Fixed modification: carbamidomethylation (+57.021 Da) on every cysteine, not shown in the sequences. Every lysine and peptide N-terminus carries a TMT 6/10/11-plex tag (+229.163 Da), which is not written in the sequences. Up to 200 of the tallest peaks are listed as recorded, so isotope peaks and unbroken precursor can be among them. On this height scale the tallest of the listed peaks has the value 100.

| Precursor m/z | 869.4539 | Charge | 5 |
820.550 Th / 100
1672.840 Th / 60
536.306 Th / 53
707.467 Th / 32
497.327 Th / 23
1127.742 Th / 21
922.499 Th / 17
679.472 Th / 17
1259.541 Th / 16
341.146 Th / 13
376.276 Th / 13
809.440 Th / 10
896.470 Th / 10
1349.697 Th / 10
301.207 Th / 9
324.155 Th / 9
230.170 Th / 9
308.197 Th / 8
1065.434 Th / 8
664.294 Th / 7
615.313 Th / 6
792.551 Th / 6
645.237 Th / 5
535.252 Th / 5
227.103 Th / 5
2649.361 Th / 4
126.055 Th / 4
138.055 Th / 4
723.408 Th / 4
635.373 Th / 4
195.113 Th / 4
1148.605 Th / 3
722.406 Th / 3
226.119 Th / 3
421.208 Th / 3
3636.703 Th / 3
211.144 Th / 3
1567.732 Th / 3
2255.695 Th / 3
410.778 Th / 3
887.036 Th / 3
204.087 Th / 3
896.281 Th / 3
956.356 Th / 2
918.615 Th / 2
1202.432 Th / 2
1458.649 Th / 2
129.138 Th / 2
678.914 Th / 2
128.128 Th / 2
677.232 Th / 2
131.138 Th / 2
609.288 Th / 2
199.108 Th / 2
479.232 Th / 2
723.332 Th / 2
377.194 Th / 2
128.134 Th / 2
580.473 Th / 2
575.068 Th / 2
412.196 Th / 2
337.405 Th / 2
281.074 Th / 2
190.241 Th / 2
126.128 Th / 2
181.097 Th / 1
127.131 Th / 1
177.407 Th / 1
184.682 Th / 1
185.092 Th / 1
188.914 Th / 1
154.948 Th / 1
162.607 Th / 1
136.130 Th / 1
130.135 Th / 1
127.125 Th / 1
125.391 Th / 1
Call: APVPLLPPLPPPPPEPESSEDPTSPPEPQDLSSSVCK (probable)
Modified residues: only the fixed ones
Intensity explained: 79%
Cleavages seen: 13 of 36
Protein: Methyl-CpG-binding protein 2 (MECP2, P51608)
Location: 378-414
Species: Homo sapiens
Peak identities:
m/z 126.128: tag reporter
m/z 127.125: tag reporter
m/z 127.131: tag reporter
m/z 128.128: tag reporter
m/z 128.134: tag reporter
m/z 129.138: tag reporter
m/z 130.135: tag reporter
m/z 131.138: tag reporter
m/z 181.097: PT-H2O internal
m/z 185.092: SP internal
m/z 195.113: PP internal
m/z 199.108: PT internal
m/z 211.144: PL internal
m/z 226.119: PQ internal
m/z 227.103: PE internal
m/z 230.170: intact tag
m/z 301.207: b1
m/z 308.197: LPP internal
m/z 324.155: PPE internal
m/z 341.146: PQD internal
m/z 376.276: y1
m/z 421.208: PPPE internal
m/z 497.327: b3
m/z 536.306: y2
m/z 609.288: PTSPPE internal
m/z 615.313: PPPPPE internal
m/z 635.373: y3
m/z 645.237: PESSED internal
m/z 664.294: PPEPQD internal
m/z 679.472: a5
m/z 707.467: b5
m/z 722.406: y4
m/z 792.551: a6
m/z 809.440: y5
m/z 820.550: b6
m/z 896.470: y6
m/z 1127.742: b9
m/z 1349.697: y10
m/z 1672.840: y13

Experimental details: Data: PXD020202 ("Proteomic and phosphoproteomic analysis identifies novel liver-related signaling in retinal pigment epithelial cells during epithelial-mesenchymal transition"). The sample under study is from Homo sapiens. Sample conditions: strain: hiPSC-derived retinal pigment epithelium (from IMR-90 fibroblast iPSCs); material: cells. Cleavage enzyme: trypsin. Spectra from Q Exactive. Where isotope peaks gave a fragment's charge, it was converted to its singly charged m/z.